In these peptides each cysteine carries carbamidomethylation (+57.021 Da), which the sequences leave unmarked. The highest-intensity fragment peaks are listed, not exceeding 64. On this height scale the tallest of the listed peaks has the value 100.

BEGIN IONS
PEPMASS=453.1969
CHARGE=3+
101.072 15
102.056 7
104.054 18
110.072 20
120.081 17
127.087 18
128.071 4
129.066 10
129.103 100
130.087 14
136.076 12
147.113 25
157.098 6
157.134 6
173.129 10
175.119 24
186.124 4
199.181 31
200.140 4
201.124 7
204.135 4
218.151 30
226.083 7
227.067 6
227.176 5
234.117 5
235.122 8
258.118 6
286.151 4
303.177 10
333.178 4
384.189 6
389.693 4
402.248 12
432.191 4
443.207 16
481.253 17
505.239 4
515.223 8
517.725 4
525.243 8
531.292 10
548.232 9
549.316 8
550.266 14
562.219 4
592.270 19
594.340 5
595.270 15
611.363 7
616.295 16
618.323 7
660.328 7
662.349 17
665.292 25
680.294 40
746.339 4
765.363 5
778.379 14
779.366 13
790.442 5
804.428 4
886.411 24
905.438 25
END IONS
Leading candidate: MKGDM[Oxidation]PSDFDAK (confidence 0.90); else M[Oxidation]KGDMPSDFDAK (confidence 0.05)
The doubt is over which residue is modified.
Modifications: oxidation on M5; Elemental formula: C56H88N14O21S2; Calculated monoisotopic mass: 1356.5690 Da; Precursor mass error: -0.1 ppm; Share of listed intensity explained: 31%; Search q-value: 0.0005; Stretches of unproven order: M1-D4, P6-S7, D8-F9
Fragment matches (first sequence): 104.054 is imm M, 120.081 is imm F, 129.103 is y1-H2O, 130.087 is y1-NH3, 147.113 is y1, 200.140 is y2-H2O, 201.124 is y2-NH3, 218.151 is y2, 333.178 is y3, 432.191 is b4, 595.270 is y5, 779.366 is y7

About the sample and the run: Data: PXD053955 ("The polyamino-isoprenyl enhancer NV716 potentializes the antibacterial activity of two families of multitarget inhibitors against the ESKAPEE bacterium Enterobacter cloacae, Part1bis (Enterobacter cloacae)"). Biological source: Enterobacter cloacae. Digestion protease: trypsin. The mass spectrometer was Q Exactive Plus. Fragments with a clear isotope pattern were recalculated as singly charged ions.